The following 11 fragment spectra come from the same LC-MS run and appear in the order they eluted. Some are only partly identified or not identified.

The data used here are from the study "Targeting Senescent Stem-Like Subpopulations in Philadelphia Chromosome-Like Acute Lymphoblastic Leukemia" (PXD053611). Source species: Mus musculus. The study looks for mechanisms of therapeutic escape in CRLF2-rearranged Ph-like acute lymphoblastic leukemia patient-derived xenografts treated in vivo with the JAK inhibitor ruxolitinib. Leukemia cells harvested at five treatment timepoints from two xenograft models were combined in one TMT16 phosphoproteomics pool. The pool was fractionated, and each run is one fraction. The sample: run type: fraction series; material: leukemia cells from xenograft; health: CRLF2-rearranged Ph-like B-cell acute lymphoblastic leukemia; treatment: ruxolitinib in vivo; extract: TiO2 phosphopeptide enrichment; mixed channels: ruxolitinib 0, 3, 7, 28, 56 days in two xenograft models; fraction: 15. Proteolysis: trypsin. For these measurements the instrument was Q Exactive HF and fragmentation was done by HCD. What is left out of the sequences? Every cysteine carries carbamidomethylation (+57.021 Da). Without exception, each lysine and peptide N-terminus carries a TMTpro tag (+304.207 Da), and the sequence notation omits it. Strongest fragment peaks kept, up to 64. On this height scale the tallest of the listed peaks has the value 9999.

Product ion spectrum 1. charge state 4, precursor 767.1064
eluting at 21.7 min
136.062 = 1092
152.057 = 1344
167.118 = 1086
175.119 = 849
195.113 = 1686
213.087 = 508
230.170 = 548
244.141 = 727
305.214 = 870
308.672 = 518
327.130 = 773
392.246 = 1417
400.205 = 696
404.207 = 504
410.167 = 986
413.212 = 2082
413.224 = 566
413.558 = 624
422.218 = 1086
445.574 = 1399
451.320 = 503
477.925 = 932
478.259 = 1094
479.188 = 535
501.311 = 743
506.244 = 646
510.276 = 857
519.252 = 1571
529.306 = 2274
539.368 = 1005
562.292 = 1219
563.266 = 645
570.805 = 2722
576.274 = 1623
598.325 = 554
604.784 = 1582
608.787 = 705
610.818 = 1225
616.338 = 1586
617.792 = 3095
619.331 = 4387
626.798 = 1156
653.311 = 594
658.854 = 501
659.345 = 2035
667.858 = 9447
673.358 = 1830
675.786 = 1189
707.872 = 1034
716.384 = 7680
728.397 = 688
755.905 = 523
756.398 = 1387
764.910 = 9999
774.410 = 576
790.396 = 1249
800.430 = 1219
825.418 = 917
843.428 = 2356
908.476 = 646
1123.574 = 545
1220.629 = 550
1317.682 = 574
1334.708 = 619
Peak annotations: y14-H3PO4++ (764.91) | y12-H3PO4++ (667.86) | y13-H3PO4++ (716.38) | y11-H3PO4++ (619.33) | y10-H3PO4++ (570.81) | b6-H3PO4 (843.43) | b2 (529.31) | b4 (673.36) | internal-PP (195.11) | b3 (616.34) | b1 (392.25) | b5-H2O (756.40) | y7-H3PO4 (790.40) | y15-H3PO4++ (800.43) | b10-H2O++ (675.79) | b6-H3PO4++ (422.22) | internal-PP-CO (167.12) | tag ion (305.21) | y1 (175.12) | internal-PDN (327.13) | a2 (501.31) | y2-H3PO4 (244.14) | y12-H3PO4 (1334.71) | b5 (774.41) | b3-H2O (598.33) | b3++ (308.67) | internal-PD (213.09)
Ranking:
1) SHSGTS(ph)PDNTAPPPPPPRPQPSHS(ph)R, 80%
2) SHSGTS(ph)PDNTAPPPPPPRPQPS(ph)HSR, 15%
Measured neutral mass: 3064.396 Da

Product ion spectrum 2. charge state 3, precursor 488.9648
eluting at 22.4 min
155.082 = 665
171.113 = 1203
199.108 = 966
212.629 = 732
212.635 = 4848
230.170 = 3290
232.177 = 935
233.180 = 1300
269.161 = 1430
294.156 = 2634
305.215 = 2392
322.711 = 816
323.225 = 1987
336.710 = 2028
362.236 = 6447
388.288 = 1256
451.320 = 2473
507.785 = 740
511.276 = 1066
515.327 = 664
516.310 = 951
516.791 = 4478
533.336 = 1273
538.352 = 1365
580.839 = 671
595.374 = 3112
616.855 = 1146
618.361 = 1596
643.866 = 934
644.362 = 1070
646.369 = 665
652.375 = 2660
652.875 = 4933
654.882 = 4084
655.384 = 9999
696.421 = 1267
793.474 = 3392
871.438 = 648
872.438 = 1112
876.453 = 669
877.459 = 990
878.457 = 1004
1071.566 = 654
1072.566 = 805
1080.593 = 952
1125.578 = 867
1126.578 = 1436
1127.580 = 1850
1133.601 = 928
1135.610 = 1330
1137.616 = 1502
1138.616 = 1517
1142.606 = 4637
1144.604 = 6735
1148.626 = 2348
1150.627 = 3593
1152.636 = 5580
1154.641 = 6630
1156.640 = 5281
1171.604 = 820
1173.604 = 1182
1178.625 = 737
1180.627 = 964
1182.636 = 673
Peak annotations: b4-NH3 (655.38) | b1 (362.24) | y5 (793.47) | y3 (595.37) | y1 (451.32) | tag ion (305.22) | b4++ (336.71) | y2 (538.35) | y4 (696.42) | b3 (516.31) | b8++ (507.79)
Ranking:
1) GPGRPTGSK, 99%
Mods: only the fixed ones; Calculated mass: 1463.8706 Da; Mass error: +1.4 ppm; Matched intensity: 25%; Measured neutral mass: 1463.873 Da

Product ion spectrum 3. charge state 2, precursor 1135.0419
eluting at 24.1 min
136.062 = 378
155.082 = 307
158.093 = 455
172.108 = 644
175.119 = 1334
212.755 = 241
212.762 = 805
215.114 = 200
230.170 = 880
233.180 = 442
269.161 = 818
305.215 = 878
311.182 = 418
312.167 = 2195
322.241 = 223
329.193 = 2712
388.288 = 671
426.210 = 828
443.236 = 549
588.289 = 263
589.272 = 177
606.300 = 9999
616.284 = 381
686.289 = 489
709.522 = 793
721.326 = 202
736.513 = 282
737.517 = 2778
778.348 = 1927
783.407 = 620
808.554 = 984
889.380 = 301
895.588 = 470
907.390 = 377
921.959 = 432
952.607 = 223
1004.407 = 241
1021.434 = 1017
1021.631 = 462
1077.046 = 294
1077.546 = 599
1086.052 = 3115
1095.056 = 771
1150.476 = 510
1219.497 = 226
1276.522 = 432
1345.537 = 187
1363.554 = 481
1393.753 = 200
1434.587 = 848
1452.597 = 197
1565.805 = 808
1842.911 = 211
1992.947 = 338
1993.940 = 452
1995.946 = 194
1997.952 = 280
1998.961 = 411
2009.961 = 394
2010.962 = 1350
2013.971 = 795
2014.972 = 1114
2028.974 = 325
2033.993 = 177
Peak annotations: y5 (606.30) | parent-H3PO4++ (1086.05) | b1 (737.52) | y3 (329.19) | y3-NH3 (312.17) | y7 (778.35) | y1 (175.12) | y9 (1021.43) | b2 (808.55) | tag ion (305.22) | y14-H3PO4 (1434.59) | y4-NH3 (426.21) | b10-H3PO4 (1565.81) | a1 (709.52) | b10-H3PO4++ (783.41) | y4 (443.24) | y10 (1150.48) | y13-H3PO4 (1363.55) | b3 (895.59) | b5-H3PO4 (1021.63) | y1-NH3 (158.09) | b12-H3PO4++ (921.96) | y12-H3PO4 (1276.52) | y3-H2O (311.18) | y8 (907.39) | internal-PG (155.08) | y8-H2O (889.38) | y9-NH3 (1004.41) | y11-H3PO4 (1219.50) | b4 (952.61) | b12-H3PO4 (1842.91) | y6 (721.33) | y2-NH3 (215.11) | b8-H3PO4 (1393.75) | y5-NH3 (589.27)
Ranking:
1) KASGS(ph)ENEGDYNPGR, 99%
Mods: phosphorylation on S5; Calculated mass: 2268.0669 Da; Mass error: +1.0 ppm; Matched intensity: 72%; Measured neutral mass: 2268.069 Da

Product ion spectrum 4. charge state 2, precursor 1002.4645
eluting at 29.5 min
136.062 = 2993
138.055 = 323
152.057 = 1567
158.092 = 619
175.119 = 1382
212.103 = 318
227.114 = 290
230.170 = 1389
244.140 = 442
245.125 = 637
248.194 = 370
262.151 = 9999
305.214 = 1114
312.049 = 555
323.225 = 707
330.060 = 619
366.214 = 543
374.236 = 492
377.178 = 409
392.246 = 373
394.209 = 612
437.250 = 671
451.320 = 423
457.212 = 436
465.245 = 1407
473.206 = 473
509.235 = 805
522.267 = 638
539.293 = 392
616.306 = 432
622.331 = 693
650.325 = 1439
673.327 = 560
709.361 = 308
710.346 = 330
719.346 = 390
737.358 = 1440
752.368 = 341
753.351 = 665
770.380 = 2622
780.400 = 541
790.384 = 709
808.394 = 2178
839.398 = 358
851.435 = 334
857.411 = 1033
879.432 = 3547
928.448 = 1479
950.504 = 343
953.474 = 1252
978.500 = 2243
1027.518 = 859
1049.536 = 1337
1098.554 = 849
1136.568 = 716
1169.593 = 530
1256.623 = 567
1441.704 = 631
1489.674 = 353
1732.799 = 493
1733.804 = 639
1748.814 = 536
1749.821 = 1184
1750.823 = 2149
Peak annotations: y2 (262.15) | b6 (879.43) | y8-H3PO4 (770.38) | b7 (978.50) | b5 (808.39) | y10-H3PO4 (928.45) | b4 (737.36) | b3 (650.33) | b1 (465.25) | y1 (175.12) | b8 (1049.54) | parent-H3PO4++ (953.47) | tag ion (305.21) | y9-H3PO4 (857.41) | y11-H3PO4 (1027.52) | y12-H3PO4 (1098.55) | b9 (1136.57) | b5-H2O (790.38) | a3 (622.33) | a1 (437.25) | b2 (522.27) | y2-NH3 (245.13) | y16-H3PO4 (1441.70) | y1-NH3 (158.09) | y14-H3PO4 (1256.62) | y7-H3PO4 (673.33) | a5 (780.40) | y13-H3PO4 (1169.59) | y2-H2O (244.14) | y6-H3PO4 (616.31) | y3 (377.18) | b4-H2O (719.35) | a7 (950.50) | a6 (851.44) | internal-PGG (212.10) | a4 (709.36)
Ranking:
1) CGQSAAVASPGGS(ph)IDSR, 99%
Mods: phosphorylation on S13; Calculated mass: 2002.9104 Da; Mass error: +2.0 ppm; Matched intensity: 69%; Measured neutral mass: 2002.914 Da

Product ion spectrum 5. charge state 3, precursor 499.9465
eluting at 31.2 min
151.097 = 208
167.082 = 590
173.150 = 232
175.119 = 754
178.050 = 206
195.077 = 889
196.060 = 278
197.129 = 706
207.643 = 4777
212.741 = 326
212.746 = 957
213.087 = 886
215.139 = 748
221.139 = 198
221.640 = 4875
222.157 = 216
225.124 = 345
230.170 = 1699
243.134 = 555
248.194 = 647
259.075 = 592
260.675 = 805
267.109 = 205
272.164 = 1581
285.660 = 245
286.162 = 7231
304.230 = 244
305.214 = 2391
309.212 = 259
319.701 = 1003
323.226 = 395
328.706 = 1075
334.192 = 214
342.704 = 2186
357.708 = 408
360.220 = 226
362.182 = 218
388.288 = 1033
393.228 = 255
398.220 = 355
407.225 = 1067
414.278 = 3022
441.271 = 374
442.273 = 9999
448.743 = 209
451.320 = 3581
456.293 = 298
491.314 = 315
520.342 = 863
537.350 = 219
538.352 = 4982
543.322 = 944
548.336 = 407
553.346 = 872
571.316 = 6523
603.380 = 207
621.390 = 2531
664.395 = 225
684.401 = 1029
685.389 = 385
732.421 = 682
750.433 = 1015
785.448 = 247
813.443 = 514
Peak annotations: b1 (442.27) | b2++ (286.16) | b2 (571.32) | y2 (538.35) | b1++ (221.64) | y1 (451.32) | a1 (414.28) | y3-CH4SO (621.39) | tag ion (305.21) | b3++ (342.70) | b4++ (407.23) | b3 (684.40) | y4-CH4SO (750.43) | a2 (543.32) | y2-H2O (520.34) | y2-H2O++ (260.68) | internal-EL-CO (215.14) | internal-EL (243.13) | b4 (813.44) | y3 (685.39) | b4-H2O++ (398.22) | internal-EL-H2O (225.12) | a4 (785.45) | y3-H2O++ (334.19)
Ranking:
1) HELEM(ox)SK, 99%
Mods: oxidation on M5; Calculated mass: 1496.8154 Da; Mass error: +1.5 ppm; Matched intensity: 69%; Measured neutral mass: 1496.818 Da

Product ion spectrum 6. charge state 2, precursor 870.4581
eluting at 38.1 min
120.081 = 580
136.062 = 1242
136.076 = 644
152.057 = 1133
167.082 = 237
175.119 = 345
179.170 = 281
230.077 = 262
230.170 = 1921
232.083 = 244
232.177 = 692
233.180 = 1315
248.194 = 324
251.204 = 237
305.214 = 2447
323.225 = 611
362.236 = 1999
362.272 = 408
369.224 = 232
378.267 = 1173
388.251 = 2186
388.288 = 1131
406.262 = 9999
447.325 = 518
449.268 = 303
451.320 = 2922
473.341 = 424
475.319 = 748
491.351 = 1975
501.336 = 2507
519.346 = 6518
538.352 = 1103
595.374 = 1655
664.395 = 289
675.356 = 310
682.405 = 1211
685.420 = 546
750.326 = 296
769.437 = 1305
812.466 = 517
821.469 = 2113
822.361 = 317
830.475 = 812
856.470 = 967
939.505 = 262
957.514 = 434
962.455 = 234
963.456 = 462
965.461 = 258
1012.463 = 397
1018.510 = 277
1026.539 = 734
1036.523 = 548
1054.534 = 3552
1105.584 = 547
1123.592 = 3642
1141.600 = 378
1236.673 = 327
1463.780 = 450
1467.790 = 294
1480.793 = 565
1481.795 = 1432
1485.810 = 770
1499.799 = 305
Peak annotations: b1 (406.26) | b2 (519.35) | y9-H3PO4 (1123.59) | y1 (451.32) | b2-H2O (501.34) | tag ion (305.21) | parent-H3PO4++ (821.47) | a2 (491.35) | y3 (595.37) | y5 (769.44) | y4 (682.41) | a1 (378.27) | y2 (538.35) | y6 (856.47) | y8-H3PO4 (1026.54) | b4-H3PO4 (685.42) | y7 (957.51) | y10-H3PO4 (1236.67) | y4-H2O (664.40) | y7-H2O (939.51)
Ranking:
1) TLPS(ph)TSSSGSK, 95%
Mods: phosphorylation on S4; Calculated mass: 1738.8999 Da; Mass error: +1.0 ppm; Matched intensity: 58%; Measured neutral mass: 1738.902 Da

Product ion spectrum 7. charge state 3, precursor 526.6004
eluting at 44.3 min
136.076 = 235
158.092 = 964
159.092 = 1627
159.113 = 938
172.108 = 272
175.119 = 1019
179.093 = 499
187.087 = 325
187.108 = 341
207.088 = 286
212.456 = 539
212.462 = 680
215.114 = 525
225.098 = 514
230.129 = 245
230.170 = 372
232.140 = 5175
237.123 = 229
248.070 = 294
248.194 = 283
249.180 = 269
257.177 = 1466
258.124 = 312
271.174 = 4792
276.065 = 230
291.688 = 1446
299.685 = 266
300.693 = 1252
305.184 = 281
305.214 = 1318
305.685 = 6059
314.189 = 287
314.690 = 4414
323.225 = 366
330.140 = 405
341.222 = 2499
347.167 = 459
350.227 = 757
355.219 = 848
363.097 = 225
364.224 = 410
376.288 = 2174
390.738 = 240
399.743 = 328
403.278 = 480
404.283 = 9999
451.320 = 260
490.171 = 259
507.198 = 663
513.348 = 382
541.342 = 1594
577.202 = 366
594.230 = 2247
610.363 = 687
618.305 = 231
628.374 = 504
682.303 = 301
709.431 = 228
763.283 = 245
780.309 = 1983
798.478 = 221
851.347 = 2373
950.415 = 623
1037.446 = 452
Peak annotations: b1 (404.28) | b3-H2O++ (305.69) | y2 (232.14) | b2++ (271.17) | b3++ (314.69) | y7 (851.35) | y5 (594.23) | a1 (376.29) | y6 (780.31) | W immonium (159.09) | b2 (541.34) | tag ion (305.21) | y1 (175.12) | y1-NH3 (158.09) | internal-SV-CO (159.11) | b4-H2O++ (355.22) | b3-H2O (610.36) | y4 (507.20) | y8 (950.42) | y2-NH3 (215.11) | internal-HS (225.10) | b3 (628.37) | y3 (347.17) | y9 (1037.45) | b4++ (364.22) | y3-NH3 (330.14) | a2 (513.35) | y5-NH3 (577.20) | internal-SV (187.11) | b5++ (399.74) | internal-AW (258.12) | internal-SC (248.07) | internal-HS-H2O (207.09) | y4-NH3 (490.17) | internal-AW-CO (230.13) | y6-NH3 (763.28) | b5-H2O++ (390.74) | internal-CD (276.07) | b4-H2O (709.43) | internal-SCD (363.10) | b5 (798.48)
Ranking:
1) VHSVAWSCDGR, 99%
Mods: only the fixed ones; Calculated mass: 1576.7741 Da; Mass error: +3.3 ppm; Matched intensity: 81%; Measured neutral mass: 1576.779 Da

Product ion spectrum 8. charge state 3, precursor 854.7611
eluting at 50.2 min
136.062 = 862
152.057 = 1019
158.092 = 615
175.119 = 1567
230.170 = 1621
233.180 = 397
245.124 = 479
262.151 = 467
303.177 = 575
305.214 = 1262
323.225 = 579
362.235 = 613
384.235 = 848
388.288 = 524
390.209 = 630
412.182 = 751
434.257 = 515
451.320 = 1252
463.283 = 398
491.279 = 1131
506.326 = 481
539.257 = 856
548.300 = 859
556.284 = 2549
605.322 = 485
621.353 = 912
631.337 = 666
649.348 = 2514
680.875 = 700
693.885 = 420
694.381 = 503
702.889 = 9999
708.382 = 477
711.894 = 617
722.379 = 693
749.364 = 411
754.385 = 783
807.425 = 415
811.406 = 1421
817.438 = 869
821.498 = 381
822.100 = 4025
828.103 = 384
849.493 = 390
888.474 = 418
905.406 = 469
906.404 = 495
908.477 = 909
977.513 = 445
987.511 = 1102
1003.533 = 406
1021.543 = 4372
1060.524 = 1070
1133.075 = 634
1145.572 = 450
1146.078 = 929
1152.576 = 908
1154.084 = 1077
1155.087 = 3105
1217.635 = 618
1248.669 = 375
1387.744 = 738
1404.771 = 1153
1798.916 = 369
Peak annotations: y14-H3PO4++ (702.89) | y10-H3PO4 (1021.54) | parent-H3PO4+++ (822.10) | y5-H3PO4 (556.28) | b4 (649.35) | y1 (175.12) | y8-H3PO4 (811.41) | tag ion (305.21) | y14-H3PO4 (1404.77) | b2 (491.28) | y21-H3PO4++ (987.51) | b9 (1060.52) | a4 (621.35) | y19-H3PO4++ (908.48) | b6 (817.44) | b3 (548.30) | internal-GLGR (384.24) | y7-H3PO4 (754.39) | internal-PAAGD (412.18) | b13++ (722.38) | b4-H2O (631.34) | y3 (390.21) | y1-NH3 (158.09) | b1 (362.24) | y2-NH3 (245.12) | y2 (262.15) | b7 (888.47) | b19++ (1003.53) | a2 (463.28)
Ranking:
1) GEGTPAAGDGLGRPLGPTPS(ph)QSR, 85%
2) GEGTPAAGDGLGRPLGPT(ph)PSQSR, 10%
Mods: phosphorylation on S20; Calculated mass: 2561.2560 Da; Mass error: +2.1 ppm; Matched intensity: 64%; Measured neutral mass: 2561.261 Da

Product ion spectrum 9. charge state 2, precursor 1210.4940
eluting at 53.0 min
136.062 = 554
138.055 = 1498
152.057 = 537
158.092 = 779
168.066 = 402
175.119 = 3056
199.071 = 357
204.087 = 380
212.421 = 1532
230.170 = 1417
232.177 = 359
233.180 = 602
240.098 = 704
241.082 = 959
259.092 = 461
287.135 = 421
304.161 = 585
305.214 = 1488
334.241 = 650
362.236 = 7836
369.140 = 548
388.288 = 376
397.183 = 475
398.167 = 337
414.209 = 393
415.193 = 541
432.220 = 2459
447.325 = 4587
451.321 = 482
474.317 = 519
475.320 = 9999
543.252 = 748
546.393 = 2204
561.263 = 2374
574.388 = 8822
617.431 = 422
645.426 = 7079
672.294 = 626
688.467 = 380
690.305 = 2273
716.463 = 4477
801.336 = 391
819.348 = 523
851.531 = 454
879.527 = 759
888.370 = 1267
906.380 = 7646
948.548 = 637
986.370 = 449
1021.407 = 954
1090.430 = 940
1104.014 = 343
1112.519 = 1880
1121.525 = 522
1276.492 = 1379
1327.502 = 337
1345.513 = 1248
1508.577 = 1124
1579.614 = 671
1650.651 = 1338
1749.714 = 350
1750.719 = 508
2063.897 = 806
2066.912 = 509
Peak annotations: b2 (475.32) | b3 (574.39) | b1 (362.24) | y7 (906.38) | b4 (645.43) | a2 (447.33) | b5 (716.46) | y1 (175.12) | y3 (432.22) | y4 (561.26) | y5 (690.31) | a3 (546.39) | tag ion (305.21) | y11-H3PO4 (1276.49) | y7-H2O (888.37) | internal-EE-H2O (241.08) | y8 (1021.41) | y9-H3PO4 (1090.43) | y1-NH3 (158.09) | b6 (879.53) | y4-H2O (543.25) | a1 (334.24) | b7-H3PO4 (948.55) | y5-H2O (672.29) | y2 (304.16) | y3-NH3 (415.19) | y6 (819.35) | internal-EE (259.09) | a6 (851.53) | a4 (617.43) | y2-NH3 (287.14) | y3-H2O (414.21) | y6-H2O (801.34) | a5 (688.47)
Ranking:
1) GLVAAYS(ph)GES(ph)DSEEEQER, 98%
Mods: phosphorylation on S7 and phosphorylation on S10; Calculated mass: 2418.9790 Da; Mass error: -2.3 ppm; Matched intensity: 79%; Measured neutral mass: 2418.973 Da

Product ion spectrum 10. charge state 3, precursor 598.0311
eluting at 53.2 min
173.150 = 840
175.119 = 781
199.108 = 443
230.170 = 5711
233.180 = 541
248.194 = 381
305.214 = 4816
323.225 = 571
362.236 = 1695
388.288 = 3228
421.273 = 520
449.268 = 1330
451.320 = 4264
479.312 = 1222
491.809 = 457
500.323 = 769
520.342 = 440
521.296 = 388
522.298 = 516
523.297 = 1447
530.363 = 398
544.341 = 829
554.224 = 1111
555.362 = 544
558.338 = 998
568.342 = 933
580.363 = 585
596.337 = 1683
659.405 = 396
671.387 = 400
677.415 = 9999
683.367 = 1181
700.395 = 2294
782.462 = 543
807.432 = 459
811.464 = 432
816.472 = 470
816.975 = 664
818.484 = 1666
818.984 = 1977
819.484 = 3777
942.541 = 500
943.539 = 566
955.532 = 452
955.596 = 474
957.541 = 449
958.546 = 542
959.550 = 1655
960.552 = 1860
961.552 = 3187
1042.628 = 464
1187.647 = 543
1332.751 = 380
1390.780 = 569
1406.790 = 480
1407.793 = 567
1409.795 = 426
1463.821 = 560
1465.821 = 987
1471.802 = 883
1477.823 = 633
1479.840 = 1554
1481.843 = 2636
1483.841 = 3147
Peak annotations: y3 (677.42) | tag ion (305.21) | y1 (451.32) | b1 (362.24) | b3 (596.34) | b2 (449.27) | b4 (683.37) | b5++ (558.34) | a3 (568.34) | y2 (580.36) | y4++ (555.36) | a2 (421.27) | b7++ (671.39) | y3-H2O (659.41)
Ranking:
1) GSFSKPEK, 99%
Mods: only the fixed ones; Calculated mass: 1791.0712 Da; Mass error: +0.1 ppm; Matched intensity: 34%; Measured neutral mass: 1791.071 Da

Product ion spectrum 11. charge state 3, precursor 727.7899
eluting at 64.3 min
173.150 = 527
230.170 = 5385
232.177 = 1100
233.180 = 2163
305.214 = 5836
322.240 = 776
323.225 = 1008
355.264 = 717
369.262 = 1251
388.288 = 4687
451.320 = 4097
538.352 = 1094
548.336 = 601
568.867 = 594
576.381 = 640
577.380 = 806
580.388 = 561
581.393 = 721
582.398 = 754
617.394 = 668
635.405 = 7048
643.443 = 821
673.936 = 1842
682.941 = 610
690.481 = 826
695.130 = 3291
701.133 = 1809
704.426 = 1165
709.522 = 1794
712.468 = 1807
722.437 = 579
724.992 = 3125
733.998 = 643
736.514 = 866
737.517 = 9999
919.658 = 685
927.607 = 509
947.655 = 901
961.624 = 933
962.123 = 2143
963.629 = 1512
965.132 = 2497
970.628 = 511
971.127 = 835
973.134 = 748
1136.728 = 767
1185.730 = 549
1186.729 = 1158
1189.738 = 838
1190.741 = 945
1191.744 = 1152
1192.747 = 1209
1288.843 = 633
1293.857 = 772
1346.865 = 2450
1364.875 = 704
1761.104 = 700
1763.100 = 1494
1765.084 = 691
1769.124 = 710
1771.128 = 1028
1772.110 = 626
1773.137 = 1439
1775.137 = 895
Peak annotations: b1 (737.52) | y3 (635.41) | tag ion (305.21) | y1 (451.32) | parent-H3PO4+++ (695.13) | b5-H3PO4++ (724.99) | y7-H3PO4 (1346.87) | y7-H3PO4++ (673.94) | a1 (709.52) | b1++ (369.26) | y4-H3PO4 (704.43) | y2 (538.35) | b3 (947.66) | b4++ (690.48) | internal-PIK (643.44) | y5-H3PO4 (1136.73) | a3 (919.66) | y3-H2O (617.39) | y5-H3PO4++ (568.87)
Ranking:
1) KPIKS(ph)PSK, 99%
Mods: phosphorylation on S5; Calculated mass: 2180.3440 Da; Mass error: +1.8 ppm; Matched intensity: 48%; Measured neutral mass: 2180.348 Da